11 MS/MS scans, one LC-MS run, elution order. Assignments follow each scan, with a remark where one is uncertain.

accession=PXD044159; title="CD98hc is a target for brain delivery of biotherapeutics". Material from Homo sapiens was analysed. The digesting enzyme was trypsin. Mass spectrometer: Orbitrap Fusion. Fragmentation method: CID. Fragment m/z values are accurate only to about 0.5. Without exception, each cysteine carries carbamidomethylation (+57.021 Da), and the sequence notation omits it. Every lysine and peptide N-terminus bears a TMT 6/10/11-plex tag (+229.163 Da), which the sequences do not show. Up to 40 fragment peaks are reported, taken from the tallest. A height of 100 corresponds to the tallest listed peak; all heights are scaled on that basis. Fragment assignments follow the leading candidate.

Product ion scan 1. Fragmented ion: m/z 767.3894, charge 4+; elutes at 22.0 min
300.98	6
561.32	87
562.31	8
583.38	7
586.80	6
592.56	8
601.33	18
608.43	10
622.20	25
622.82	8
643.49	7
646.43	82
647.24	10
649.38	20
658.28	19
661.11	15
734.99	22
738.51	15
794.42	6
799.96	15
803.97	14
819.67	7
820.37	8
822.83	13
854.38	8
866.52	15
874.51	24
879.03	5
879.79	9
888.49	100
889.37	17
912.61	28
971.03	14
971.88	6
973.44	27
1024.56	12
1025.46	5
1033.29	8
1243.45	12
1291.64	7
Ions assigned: 300.98: y4++ | 561.32: y10++ | 583.38: y4-H2O | 592.56: b17+++ | 601.33: y4 | 622.20: b11++ | 646.43: y12++ | 649.38: b19+++ | 658.28: y5 | 734.99: b14++ | 738.51: b22+++ | 799.96: y15++ | 803.97: b24+++ | 820.37: b16++ | 822.83: b25+++ | 854.38: y7 | 879.03: b27+++ | 879.79: b17-NH3++ or b17-H2O++ | 888.49: b17++ | 912.61: y18++ | 973.44: b19++ | 1024.56: y9 | 1025.46: y9 iso1 | 1033.29: y21++ | 1243.45: b11 | 1291.64: y12
Sequence: GDRGENGSP[Oxidation]GAPGAP[Oxidation]GHP[Oxidation]GPP[Oxidation]GPVGPAGK (confidence 0.30)

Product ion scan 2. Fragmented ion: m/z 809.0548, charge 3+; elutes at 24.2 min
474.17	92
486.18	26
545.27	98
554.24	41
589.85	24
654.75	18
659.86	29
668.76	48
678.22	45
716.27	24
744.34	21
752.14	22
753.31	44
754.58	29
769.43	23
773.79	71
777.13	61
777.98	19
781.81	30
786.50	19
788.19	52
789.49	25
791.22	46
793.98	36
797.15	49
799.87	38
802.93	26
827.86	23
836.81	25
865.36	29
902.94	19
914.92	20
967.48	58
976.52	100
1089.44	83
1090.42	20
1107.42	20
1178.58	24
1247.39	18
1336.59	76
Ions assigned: 474.17: y4 | 486.18: b4 | 545.27: y10++ | 589.85: b12++ | 659.86: y13++ or b14-H2O++ | 668.76: b14++ | 678.22: y6 | 716.27: b15-H2O++ | 753.31: b7 | 827.86: y17-H2O++ | 836.81: y17++ | 865.36: y18++ or b18-H2O++ | 902.94: b19++ | 967.48: b20-H2O++ | 976.52: b20++ or y9 | 1089.44: y10 | 1090.42: y10 iso1 | 1107.42: b11 | 1178.58: b12 | 1247.39: y12 | 1336.59: b14
Sequence: GAAGPP[Oxidation]GP[Oxidation]P[Oxidation]GAAGTP[Oxidation]GLQGM[Oxidation]P[Oxidation]GER (confidence 0.30)

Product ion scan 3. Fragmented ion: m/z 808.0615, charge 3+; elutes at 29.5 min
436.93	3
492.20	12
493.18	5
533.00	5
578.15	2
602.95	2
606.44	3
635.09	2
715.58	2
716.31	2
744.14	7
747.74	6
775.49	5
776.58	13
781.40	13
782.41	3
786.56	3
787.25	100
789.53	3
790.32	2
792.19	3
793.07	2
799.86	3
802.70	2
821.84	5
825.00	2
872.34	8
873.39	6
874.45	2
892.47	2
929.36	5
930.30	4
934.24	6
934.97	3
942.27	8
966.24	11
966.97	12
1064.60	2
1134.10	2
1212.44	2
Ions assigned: 492.20: y4 | 493.18: y4 iso1 | 781.40: b6 | 782.41: b6 iso1 | 821.84: y16++ | 872.34: y8 | 892.47: b17-H2O++ | 929.36: y9 | 942.27: y19++ | 966.24: b18++ | 1064.60: b9
Sequence: RGPP[Oxidation]GAPGEM[Oxidation]GPQGPPGEP[Oxidation]GFR (confidence 0.50) / RGPP[Oxidation]GAP[Oxidation]GEMGPQGPPGEP[Oxidation]GFR (confidence 0.10)
The fragments leave the site open.

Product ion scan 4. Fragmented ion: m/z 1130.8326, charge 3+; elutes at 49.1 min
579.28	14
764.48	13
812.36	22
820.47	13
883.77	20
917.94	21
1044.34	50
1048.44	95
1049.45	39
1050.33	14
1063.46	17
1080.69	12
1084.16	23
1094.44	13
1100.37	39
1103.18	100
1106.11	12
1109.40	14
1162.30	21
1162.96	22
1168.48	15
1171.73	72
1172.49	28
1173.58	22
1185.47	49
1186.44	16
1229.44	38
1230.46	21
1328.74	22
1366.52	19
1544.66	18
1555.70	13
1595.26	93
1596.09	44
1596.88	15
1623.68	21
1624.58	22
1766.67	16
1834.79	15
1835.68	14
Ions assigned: 812.36: y15++ | 883.77: b15++ | 917.94: y17++ | 1044.34: y9 | 1048.44: b9 | 1049.45: b9 iso1 | 1094.44: y20-NH3++ or y20-H2O++ | 1100.37: b19-H2O++ | 1103.18: y20++ | 1109.40: b19++ | 1162.96: y21-NH3++ or y21-H2O++ | 1168.48: b10-NH3 | 1171.73: y21++ | 1172.49: y11 | 1185.47: b10 | 1186.44: b10 iso1 | 1229.44: y12 | 1230.46: y12 iso1 | 1328.74: y24-H2O++ | 1366.52: y13 or b24++ | 1555.70: b13 | 1623.68: y15 | 1624.58: y15 iso1 | 1766.67: b15 | 1834.79: y17 | 1835.68: y17 iso1
Sequence: GSGVGECGDHPCLPNPCHGGAPCQNLEAGR selected as M+1 (confidence 0.90)
Formula: C133[13C]4H214N45[15N]O47S4; From protein: Agrin (AGRN, O00468); Order taken from the database: G1-D9, P11-L13, P14-N15, P16-H18, G20-A21, P22-R30

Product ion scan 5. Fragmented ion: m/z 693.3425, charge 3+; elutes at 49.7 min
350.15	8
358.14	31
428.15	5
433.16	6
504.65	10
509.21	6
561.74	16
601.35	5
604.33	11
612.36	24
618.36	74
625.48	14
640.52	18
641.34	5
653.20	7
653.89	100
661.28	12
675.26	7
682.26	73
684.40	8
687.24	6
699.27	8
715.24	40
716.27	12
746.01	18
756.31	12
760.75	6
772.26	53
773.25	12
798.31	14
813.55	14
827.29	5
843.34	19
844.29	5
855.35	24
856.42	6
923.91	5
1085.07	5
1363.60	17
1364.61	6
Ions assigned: 358.14: y7++ | 428.15: b7++ | 561.74: b10++ | 612.36: y13++ | 618.36: b11++ | 640.52: y14++ | 653.89: b12++ | 682.26: b13++ | 687.24: prec-H2O+++ | 715.24: y7 | 716.27: y7 iso1 | 772.26: y8 | 773.25: y8 iso1 | 798.31: b6 | 827.29: a7 | 843.34: y9 | 844.29: y9 iso1 | 855.35: b7 | 856.42: b7 iso1 | 923.91: b18++ | 1363.60: b13 | 1364.61: b13 iso1
Sequence: GPP[Oxidation]GPM[Oxidation]GPP[Oxidation]GLAGPP[Oxidation]GESGR (confidence 0.10) / GPP[Oxidation]GP[Oxidation]MGPP[Oxidation]GLAGPP[Oxidation]GESGR (confidence 0.10) / GP[Oxidation]P[Oxidation]GPMGPP[Oxidation]GLAGPP[Oxidation]GESGR (confidence 0.10)
The fragments leave the site open.

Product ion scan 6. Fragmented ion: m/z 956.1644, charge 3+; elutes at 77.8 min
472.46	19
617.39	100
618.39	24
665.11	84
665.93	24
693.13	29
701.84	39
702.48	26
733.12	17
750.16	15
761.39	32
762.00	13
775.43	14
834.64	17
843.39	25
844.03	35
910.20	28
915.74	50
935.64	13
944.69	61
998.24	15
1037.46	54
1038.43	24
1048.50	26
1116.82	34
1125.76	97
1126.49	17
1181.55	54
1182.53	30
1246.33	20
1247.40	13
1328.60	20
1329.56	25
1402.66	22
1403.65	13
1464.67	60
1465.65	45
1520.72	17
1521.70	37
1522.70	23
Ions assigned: 617.39: y4 | 618.39: y4 iso1 | 701.84: y13++ | 733.12: b14++ | 775.43: y6 | 834.64: y16-H2O++ | 843.39: y16++ | 910.20: b18++ | 915.74: y18++ | 1037.46: b9 | 1038.43: b9 iso1 | 1048.50: y9 | 1125.76: b23++ | 1181.55: b11 | 1182.53: b11 iso1 | 1246.33: b26++ | 1402.66: y13 | 1403.65: y13 iso1 | 1464.67: b14 | 1465.65: b14 iso1
Sequence: GETGPP[Oxidation]GPVGSP[Oxidation]GLP[Oxidation]GAIGTDGTP[Oxidation]GAK (confidence 0.35)

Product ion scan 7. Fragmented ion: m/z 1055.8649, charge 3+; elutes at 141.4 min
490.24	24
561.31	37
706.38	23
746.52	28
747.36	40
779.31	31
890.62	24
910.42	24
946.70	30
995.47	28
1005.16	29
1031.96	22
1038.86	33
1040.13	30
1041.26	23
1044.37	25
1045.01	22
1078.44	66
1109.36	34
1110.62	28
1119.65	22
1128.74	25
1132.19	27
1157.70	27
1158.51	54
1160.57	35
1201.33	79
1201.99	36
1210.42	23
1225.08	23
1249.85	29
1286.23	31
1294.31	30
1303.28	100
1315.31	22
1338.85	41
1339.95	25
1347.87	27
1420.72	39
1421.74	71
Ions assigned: 490.24: y2 | 561.31: y3 | 747.36: y5 | 779.31: b5 | 890.62: b15++ | 910.42: y6 | 995.47: b17-H2O++ | 1044.37: y17++ | 1078.44: b8 or b18++ | 1109.36: y18++ | 1119.65: b19-H2O++ | 1128.74: b19++ | 1158.51: y8 | 1210.42: b20++ | 1294.31: b22-H2O++ | 1303.28: b22++ | 1338.85: b23++ | 1420.72: b11
Sequence: GTYEVGLEDNIGSNTEVFTYN[Deamidated]AANK (confidence 0.70) / GTYEVGLEDN[Deamidated]IGSNTEVFTYNAANK (confidence 0.05) / GTYEVGLEDNIGSN[Deamidated]TEVFTYNAANK (confidence 0.05)
The fragments leave the site open.

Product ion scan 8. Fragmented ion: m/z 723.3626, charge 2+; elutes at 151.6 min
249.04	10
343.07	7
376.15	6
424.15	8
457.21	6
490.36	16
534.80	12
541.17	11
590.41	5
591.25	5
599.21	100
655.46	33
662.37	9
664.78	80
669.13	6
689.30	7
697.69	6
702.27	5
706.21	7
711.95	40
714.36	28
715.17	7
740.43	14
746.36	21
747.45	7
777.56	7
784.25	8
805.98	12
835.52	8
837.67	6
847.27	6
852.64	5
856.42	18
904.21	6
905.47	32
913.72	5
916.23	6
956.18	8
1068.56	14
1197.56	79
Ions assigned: 249.04: y2 | 490.36: b2 | 541.17: y4 | 662.37: b4 | 669.13: y5 | 714.36: prec-H2O++ | 777.56: b5 | 784.25: y6 | 905.47: b6 | 956.18: y8 | 1068.56: b7 | 1197.56: b8
Sequence: FITAN[Deamidated]QYEMV (confidence 0.95)
Formula: C63[13C]4H101N12[15N]O20S; Mass error: -0.3 ppm; From protein: Tetraspanin-7 (TSPAN7, P41732); Order taken from the database: F1-I2, T3-A4, M9-V10

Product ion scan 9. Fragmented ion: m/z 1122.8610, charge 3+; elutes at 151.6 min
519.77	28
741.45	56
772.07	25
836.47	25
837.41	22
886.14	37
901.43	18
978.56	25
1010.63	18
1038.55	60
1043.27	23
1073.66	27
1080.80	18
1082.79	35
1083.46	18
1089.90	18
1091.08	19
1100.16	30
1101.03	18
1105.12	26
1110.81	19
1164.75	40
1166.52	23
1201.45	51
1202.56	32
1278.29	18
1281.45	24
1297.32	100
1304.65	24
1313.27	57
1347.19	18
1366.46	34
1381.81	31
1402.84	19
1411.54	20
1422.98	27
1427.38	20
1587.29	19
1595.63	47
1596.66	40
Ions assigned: 519.77: b7++ | 741.45: b5 | 772.07: b11++ | 836.47: b12++ | 837.41: y7 | 886.14: b13++ | 901.43: b6 | 978.56: b15++ | 1038.55: b7 | 1043.27: b16++ | 1082.79: y19++ | 1164.75: y20++ or b18++ | 1166.52: y10 | 1201.45: b8 | 1202.56: b8 iso1 | 1281.45: y11 | 1313.27: y22++ | 1366.46: b22++ | 1422.98: b23++ | 1427.38: y24++ | 1587.29: b26-H2O++ | 1595.63: y14 | 1596.66: y14 iso1
Sequence: ALVLDCHYPEDEVGQEDEAESDIFSIR selected as M+1 (confidence 0.80) / ALVLDCHYPEDEVGQ[Deamidated]EDEAESDIFSIR (confidence 0.05)
Either deamidation, or the instrument picked a heavier isotope.
From protein: Complement component 1 Q subcomponent-binding protein, mitochondrial (C1QBP, Q07021)

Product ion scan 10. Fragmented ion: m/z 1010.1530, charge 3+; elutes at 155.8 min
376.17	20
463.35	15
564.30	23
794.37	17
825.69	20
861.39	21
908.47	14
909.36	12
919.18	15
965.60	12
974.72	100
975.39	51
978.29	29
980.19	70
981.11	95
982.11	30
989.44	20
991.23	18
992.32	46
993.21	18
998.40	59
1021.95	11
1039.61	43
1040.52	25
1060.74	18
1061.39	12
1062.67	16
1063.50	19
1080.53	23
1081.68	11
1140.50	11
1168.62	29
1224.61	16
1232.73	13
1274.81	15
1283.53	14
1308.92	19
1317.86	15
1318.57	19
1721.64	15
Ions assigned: 376.17: y1 | 463.35: y2 | 564.30: y3 | 794.37: y5 | 825.69: b13++ | 861.39: b14++ | 908.47: y6 | 975.39: b16++ | 992.32: b7 | 993.21: b7 iso1 | 1060.74: b18++ | 1063.50: y8-NH3 or b8 | 1080.53: y8 | 1081.68: y8 iso1 | 1168.62: b20++ | 1283.53: b22++ | 1318.57: b23-H2O++ or b23-NH3++ | 1721.64: b14
Sequence: NDDDSSEAMN[Deamidated]DILAQVATNTETSK (confidence 0.50) / N[Deamidated]DDDSSEAMNDILAQVATNTETSK (confidence 0.30) / NDDDSSEAMNDILAQVATNTETSK selected as M+1 (confidence 0.05)
From protein: AP-1 complex subunit gamma-1 (AP1G1, O43747)

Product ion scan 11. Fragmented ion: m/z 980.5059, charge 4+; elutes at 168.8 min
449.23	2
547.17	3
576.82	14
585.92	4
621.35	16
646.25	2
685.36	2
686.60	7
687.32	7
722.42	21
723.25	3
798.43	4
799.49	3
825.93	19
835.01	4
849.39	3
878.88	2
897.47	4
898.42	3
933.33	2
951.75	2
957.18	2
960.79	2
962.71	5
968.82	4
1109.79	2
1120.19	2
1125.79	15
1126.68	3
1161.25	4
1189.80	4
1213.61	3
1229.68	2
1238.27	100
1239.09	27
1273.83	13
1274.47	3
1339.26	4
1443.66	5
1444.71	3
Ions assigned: 621.35: b10++ | 685.36: b4 | 722.42: b12++ | 798.43: b5 | 825.93: y24+++ | 897.47: b6 | 898.42: b6 iso1 | 1125.79: y21++ | 1189.80: y23++ | 1213.61: a10 | 1238.27: y24++ | 1273.83: y25++ | 1339.26: y26++ | 1443.66: b12 | 1444.71: b12 iso1
Sequence: QVEVIVDTGAMAPGAPQVQAEEAELTVEAGHTATLR selected as M+1 (confidence 0.80)